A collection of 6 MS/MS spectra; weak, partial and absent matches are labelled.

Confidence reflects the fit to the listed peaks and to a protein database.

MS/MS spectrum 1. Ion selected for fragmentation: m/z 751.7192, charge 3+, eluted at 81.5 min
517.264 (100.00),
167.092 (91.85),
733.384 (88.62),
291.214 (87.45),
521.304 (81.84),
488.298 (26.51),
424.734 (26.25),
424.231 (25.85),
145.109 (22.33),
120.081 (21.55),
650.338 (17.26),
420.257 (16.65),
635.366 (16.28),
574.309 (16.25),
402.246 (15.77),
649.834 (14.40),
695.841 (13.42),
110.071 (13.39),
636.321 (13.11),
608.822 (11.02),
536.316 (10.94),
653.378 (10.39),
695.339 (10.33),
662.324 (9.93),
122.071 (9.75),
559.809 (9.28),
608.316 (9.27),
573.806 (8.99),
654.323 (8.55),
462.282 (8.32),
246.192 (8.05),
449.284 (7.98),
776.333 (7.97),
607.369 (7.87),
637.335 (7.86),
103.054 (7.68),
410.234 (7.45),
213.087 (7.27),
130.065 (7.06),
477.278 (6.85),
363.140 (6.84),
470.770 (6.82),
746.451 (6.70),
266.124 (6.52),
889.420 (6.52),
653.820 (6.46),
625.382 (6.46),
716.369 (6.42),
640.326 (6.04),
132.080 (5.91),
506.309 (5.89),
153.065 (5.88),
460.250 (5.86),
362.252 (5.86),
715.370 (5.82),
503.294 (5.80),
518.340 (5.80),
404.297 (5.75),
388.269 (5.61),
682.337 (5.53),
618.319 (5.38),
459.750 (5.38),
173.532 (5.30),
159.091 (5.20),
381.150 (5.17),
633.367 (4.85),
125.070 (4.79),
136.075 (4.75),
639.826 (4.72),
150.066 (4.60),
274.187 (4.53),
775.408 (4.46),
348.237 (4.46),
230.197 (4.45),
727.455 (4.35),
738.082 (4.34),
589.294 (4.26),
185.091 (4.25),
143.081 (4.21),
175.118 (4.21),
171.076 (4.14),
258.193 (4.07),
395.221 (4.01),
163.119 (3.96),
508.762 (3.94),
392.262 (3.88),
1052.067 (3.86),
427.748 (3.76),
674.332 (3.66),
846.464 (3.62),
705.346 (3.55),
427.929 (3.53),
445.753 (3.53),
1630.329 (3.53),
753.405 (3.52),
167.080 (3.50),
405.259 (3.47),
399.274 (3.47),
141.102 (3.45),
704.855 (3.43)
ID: [+144.1021]-LFTFH[+57.0215]ADIC[+57.0215]TLPDTEK[+144.1021]
Certainty: probable
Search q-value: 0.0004
Neutral mass: 2252.136 Da
Marked peaks: 291.21 = y1; 420.26 = y2; 521.30 = y3; 733.38 = y5; 846.46 = y6; 258.19 = b1; 405.26 = b2; 506.31 = b3; 653.38 = b4; 424.23 = b5++; 459.75 = b6++; 517.26 = b7++; 573.81 = b8++; 653.82 = b9++; 274.19 = y1-NH3; 402.25 = y2-H2O; 503.29 = y3-H2O; 618.32 = y4-H2O; 715.37 = y5-H2O; 488.30 = b3-H2O; 635.37 = b4-H2O; 695.34 = b10-H2O++; 230.20 = a1; 625.38 = a4; 185.09 = int PD-CO; 213.09 = int PD; 266.12 = int H[+57.0215]A; 381.15 = int H[+57.0215]AD; 110.07 = Imm-H; 120.08 = Imm-F; 145.11 = whole tag; 424.73 = b5++ iso1; 460.25 = b6++ iso1; 654.32 = b9++ iso1; 695.84 = b10-H2O++ iso1

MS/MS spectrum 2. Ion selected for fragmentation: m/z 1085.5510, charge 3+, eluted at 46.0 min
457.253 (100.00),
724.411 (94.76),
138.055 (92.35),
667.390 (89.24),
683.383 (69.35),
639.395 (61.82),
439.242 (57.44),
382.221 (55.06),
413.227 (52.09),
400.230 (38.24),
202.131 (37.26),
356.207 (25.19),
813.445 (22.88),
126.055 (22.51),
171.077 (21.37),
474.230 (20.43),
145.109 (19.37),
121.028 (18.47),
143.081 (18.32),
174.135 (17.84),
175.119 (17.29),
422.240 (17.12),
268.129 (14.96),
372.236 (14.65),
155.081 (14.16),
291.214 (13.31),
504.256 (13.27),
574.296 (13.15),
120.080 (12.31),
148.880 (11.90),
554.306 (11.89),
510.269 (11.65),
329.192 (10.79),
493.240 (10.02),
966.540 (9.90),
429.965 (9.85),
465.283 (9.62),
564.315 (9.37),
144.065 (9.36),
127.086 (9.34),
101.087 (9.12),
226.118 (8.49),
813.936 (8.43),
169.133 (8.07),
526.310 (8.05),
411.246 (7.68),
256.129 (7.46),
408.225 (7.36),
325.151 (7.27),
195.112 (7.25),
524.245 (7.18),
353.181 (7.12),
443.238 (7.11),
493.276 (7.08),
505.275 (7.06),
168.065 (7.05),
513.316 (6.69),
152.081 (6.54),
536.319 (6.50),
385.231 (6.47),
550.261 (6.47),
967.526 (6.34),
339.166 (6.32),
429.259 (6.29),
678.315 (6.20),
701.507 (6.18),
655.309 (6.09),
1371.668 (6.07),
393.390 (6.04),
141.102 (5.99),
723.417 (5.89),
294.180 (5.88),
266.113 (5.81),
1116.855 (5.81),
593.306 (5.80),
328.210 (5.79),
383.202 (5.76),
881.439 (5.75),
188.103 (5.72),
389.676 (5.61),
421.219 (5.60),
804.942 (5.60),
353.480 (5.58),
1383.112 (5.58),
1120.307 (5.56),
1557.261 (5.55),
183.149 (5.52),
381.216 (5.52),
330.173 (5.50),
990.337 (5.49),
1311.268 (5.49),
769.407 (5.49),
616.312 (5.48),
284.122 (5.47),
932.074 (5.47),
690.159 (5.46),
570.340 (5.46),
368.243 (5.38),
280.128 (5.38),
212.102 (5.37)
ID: [+144.1021]-GPTGPIGP[+15.9949]P[+15.9949]GPAGQP[+15.9949]GDK[+144.1021]GEGGAP[+15.9949]GLP[+15.9949]GIAGPR
Certainty: outside chance
Other possibilities: [+144.1021]-GPTGPIGPP[+15.9949]GP[+15.9949]AGQP[+15.9949]GDK[+144.1021]GEGGAP[+15.9949]GLP[+15.9949]GIAGPR (outside chance)
The peaks do not settle the modification site.
Neutral mass: 3253.631 Da
Marked peaks under the best match: 175.12 = y1; 329.19 = y3; 513.32 = y5; 570.34 = y6; 683.38 = y7; 966.54 = y10; 202.13 = b1; 400.23 = b3; 457.25 = b4; 554.31 = b5; 667.39 = b6; 724.41 = b7; 1371.67 = b28++; 383.20 = y4-NH3; 382.22 = b3-H2O; 439.24 = b4-H2O; 174.14 = a1; 372.24 = a3; 429.26 = a4; 526.31 = a5; 639.40 = a6; 127.09 = int GP-CO; 143.08 = int GP[+15.9949]-CO; 155.08 = int GP; 171.08 = int GP[+15.9949]; 226.12 = int GPA; 256.13 = int PTG; 268.13 = int P[+15.9949]GP; 284.12 = int GP[+15.9949]P[+15.9949]; 339.17 = int P[+15.9949]GPA; 353.18 = int PTGP; 381.22 = int PIGP[+15.9949]; 524.25 = int P[+15.9949]GPAGQ; 574.30 = int DK[+144.1021]GE; 145.11 = whole tag

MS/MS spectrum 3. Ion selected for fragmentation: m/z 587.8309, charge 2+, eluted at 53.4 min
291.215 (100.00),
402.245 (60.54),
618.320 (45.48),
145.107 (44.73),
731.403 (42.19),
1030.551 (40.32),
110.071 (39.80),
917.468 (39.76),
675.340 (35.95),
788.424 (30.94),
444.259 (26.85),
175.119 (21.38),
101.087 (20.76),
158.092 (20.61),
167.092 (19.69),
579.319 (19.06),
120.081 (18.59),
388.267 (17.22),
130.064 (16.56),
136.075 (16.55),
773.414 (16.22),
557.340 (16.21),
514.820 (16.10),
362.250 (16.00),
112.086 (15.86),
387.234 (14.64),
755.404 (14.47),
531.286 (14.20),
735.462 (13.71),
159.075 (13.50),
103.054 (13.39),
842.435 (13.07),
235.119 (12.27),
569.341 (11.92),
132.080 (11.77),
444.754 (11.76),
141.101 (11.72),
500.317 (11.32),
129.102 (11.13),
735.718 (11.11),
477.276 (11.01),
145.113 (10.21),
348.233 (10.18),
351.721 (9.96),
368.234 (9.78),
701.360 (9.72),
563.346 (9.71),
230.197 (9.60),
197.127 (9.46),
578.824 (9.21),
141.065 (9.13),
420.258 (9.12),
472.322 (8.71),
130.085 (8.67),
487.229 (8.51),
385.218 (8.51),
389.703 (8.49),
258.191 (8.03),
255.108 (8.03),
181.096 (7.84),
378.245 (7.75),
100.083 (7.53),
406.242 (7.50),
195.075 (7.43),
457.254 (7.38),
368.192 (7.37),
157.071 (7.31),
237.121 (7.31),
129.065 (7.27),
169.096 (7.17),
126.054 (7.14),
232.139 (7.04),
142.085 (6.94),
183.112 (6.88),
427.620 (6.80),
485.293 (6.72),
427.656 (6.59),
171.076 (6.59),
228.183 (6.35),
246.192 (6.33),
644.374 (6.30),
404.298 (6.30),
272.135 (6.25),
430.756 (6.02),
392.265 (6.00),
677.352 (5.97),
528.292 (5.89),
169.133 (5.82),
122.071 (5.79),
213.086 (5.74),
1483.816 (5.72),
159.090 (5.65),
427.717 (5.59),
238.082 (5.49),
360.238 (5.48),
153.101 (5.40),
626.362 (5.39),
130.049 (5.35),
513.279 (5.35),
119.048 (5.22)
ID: [+144.1021]-IE[+57.0215]ISELNR
Certainty: favoured
Neutral mass: 1173.647 Da
Marked peaks: 175.12 = y1; 402.25 = y3; 531.29 = y4; 618.32 = y5; 731.40 = y6; 917.47 = y7; 258.19 = b1; 444.26 = b2; 557.34 = b3; 644.37 = b4; 773.41 = b5; 158.09 = y1-NH3; 272.14 = y2-NH3; 385.22 = y3-NH3; 513.28 = y4-H2O; 626.36 = b4-H2O; 755.40 = b5-H2O; 230.20 = a1; 578.82 = p-H2O++; 579.32 = p-NH3++; 112.09 = Imm-R-NH3; 145.11 = whole tag

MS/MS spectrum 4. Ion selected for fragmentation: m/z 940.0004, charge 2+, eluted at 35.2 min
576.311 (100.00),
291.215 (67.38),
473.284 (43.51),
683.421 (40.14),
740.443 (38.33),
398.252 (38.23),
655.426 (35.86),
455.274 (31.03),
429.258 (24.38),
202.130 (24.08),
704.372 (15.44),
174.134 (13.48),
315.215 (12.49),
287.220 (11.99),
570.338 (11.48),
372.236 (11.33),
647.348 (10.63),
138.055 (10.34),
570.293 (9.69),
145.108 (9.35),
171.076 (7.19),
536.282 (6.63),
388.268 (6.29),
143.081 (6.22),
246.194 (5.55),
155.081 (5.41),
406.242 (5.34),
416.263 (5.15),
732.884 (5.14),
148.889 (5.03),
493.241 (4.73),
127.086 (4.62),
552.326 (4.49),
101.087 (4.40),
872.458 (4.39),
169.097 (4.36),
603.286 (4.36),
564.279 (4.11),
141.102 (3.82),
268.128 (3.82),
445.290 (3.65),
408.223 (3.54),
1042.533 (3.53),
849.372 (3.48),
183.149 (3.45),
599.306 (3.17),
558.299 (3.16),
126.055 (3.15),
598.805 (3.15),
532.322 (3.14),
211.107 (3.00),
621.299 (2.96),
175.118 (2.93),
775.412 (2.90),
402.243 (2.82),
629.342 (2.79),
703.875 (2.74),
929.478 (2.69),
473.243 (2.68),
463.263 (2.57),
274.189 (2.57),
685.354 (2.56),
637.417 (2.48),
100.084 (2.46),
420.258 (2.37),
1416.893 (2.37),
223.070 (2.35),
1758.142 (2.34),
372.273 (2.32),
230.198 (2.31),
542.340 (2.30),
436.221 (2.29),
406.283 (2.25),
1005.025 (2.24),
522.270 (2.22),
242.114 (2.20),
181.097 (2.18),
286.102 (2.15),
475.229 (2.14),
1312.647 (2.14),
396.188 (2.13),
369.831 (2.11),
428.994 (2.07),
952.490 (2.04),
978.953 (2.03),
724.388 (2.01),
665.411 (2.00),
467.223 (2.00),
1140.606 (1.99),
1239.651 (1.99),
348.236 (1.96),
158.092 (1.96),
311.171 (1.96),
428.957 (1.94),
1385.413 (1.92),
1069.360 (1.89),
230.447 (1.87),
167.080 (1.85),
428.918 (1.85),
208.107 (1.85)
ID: [+144.1021]-GLTGPIGPP[+15.9949]GPAGAP[+15.9949]GDK[+144.1021]
Certainty: uncertain
Neutral mass: 1877.986 Da
Marked peaks: 291.22 = y1; 406.24 = y2; 463.26 = y3; 576.31 = y4; 647.35 = y5; 704.37 = y6; 775.41 = y7; 872.46 = y8; 929.48 = y9; 1042.53 = y10; 570.29 = y11++; 598.81 = y12++; 703.88 = y14++; 202.13 = b1; 315.22 = b2; 416.26 = b3; 473.28 = b4; 570.34 = b5; 683.42 = b6; 740.44 = b7; 274.19 = y1-NH3; 558.30 = y4-H2O; 629.34 = y5-H2O; 398.25 = b3-H2O; 455.27 = b4-H2O; 552.33 = b5-H2O; 665.41 = b6-H2O; 174.13 = a1; 287.22 = a2; 388.27 = a3; 445.29 = a4; 542.34 = a5; 655.43 = a6; 127.09 = int GP-CO; 141.10 = int PA-CO; 143.08 = int P[+15.9949]G-CO; 155.08 = int GP; 169.10 = int PA; 171.08 = int P[+15.9949]G; 211.11 = int PP[+15.9949]; 242.11 = int GAP[+15.9949]; 268.13 = int GPP[+15.9949]; 286.10 = int P[+15.9949]GD; 396.19 = int P[+15.9949]GPAG; 436.22 = int PP[+15.9949]GPA; 467.22 = int P[+15.9949]GPAGA; 493.24 = int PP[+15.9949]GPAG; 145.11 = whole tag; 599.31 = y12++ iso1

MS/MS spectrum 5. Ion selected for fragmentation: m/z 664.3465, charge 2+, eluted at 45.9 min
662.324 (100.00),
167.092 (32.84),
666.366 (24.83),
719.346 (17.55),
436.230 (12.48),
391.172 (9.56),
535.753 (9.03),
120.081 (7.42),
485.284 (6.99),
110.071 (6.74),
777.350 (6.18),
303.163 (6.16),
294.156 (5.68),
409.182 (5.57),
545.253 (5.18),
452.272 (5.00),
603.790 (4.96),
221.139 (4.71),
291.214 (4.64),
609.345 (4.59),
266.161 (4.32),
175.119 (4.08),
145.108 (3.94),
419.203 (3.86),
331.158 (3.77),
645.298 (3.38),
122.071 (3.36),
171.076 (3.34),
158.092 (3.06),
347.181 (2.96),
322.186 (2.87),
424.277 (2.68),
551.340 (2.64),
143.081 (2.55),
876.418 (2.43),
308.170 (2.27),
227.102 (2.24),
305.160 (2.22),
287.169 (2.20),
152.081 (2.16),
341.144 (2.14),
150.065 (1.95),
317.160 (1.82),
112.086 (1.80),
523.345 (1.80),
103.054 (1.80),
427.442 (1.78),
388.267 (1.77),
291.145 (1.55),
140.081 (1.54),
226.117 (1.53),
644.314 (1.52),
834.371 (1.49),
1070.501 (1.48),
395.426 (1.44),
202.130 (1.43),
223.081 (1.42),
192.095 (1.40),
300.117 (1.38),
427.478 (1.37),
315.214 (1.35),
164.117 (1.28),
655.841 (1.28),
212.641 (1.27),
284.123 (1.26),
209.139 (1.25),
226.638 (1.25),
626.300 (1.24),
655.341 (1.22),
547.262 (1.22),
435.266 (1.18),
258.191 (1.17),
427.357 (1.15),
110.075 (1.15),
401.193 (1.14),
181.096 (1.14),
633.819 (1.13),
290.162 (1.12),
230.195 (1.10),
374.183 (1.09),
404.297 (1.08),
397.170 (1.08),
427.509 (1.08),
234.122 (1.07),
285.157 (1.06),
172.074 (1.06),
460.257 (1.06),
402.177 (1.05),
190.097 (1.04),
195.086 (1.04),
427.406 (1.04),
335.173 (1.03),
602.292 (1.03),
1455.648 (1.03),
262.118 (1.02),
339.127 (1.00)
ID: [+144.1021]-LH[+57.0215]VDPENFR
Certainty: probable
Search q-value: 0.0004
Neutral mass: 1326.678 Da
Marked peaks: 175.12 = y1; 322.19 = y2; 436.23 = y3; 662.32 = y5; 777.35 = y6; 876.42 = y7; 1070.50 = y8; 535.75 = y8++; 258.19 = b1; 452.27 = b2; 551.34 = b3; 666.37 = b4; 158.09 = y1-NH3; 305.16 = y2-NH3; 419.20 = y3-NH3; 547.26 = y4-H2O; 644.31 = y5-H2O; 645.30 = y5-NH3; 230.20 = a1; 424.28 = a2; 523.35 = a3; 655.34 = p-H2O++; 227.10 = int PE; 234.12 = int NF-CO; 262.12 = int NF; 266.16 = int H[+57.0215]V-CO; 294.16 = int H[+57.0215]V; 341.14 = int PEN; 409.18 = int H[+57.0215]VD; 110.07 = Imm-H; 112.09 = Imm-R-NH3; 120.08 = Imm-F; 145.11 = whole tag; 655.84 = p-H2O++ iso1

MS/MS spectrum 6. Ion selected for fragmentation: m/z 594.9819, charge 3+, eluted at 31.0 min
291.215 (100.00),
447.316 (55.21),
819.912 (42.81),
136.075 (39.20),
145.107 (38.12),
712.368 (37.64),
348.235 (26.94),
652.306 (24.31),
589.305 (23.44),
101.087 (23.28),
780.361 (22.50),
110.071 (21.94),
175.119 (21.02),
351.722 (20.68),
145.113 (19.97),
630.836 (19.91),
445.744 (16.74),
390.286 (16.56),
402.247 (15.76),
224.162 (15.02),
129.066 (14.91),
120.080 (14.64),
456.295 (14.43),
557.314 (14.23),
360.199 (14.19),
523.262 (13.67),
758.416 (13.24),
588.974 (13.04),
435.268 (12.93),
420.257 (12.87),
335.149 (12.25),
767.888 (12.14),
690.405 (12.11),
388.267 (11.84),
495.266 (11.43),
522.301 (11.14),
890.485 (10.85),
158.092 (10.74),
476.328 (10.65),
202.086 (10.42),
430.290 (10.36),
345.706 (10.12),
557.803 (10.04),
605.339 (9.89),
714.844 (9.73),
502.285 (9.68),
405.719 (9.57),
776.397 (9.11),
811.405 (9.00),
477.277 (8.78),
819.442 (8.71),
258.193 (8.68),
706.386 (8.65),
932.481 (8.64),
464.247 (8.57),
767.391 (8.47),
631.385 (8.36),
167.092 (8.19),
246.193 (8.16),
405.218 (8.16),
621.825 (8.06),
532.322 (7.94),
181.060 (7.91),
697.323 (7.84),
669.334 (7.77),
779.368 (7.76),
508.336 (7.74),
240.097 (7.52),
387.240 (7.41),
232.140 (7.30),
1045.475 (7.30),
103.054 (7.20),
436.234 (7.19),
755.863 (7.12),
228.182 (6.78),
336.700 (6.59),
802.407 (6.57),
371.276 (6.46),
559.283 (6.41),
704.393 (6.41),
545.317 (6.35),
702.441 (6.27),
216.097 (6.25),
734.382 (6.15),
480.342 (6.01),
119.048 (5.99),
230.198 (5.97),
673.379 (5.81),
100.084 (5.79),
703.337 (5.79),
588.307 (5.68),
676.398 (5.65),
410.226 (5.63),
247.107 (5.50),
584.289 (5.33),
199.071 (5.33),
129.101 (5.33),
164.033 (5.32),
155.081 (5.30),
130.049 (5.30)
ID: [+144.1021]-SQYEQLAEQN[+0.9840]RK[+144.1021]
Certainty: secure
Neutral mass: 1781.924 Da
Marked peaks: 291.22 = y1; 447.32 = y2; 224.16 = y2++; 690.41 = y4; 345.71 = y4++; 819.44 = y5; 410.23 = y5++; 890.49 = y6; 445.74 = y6++; 502.29 = y7++; 630.84 = y9++; 712.37 = y10++; 776.40 = y11++; 232.14 = b1; 360.20 = b2; 523.26 = b3; 652.31 = b4; 780.36 = b5; 430.29 = y2-NH3; 545.32 = y3-NH3; 673.38 = y4-NH3; 557.31 = y8-H2O++; 557.80 = y8-NH3++; 621.83 = y9-H2O++; 767.39 = y11-H2O++; 767.89 = y11-NH3++; 495.27 = a3; 588.97 = p-H2O+++; 589.31 = p-NH3+++; 136.08 = Imm-Y; 145.11 = whole tag

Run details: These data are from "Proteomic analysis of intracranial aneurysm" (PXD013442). Sampled organism(s): Homo sapiens. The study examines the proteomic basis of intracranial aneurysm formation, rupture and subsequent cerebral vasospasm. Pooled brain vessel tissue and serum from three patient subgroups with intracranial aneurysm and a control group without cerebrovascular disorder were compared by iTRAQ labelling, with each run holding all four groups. Sample conditions: material: brain vessel tissue; groups in itraq mix: control and three intracranial aneurysm subgroups (pooled). The enzyme used for digestion was trypsin. Fragment spectra were generated by HCD and measured on LTQ Orbitrap.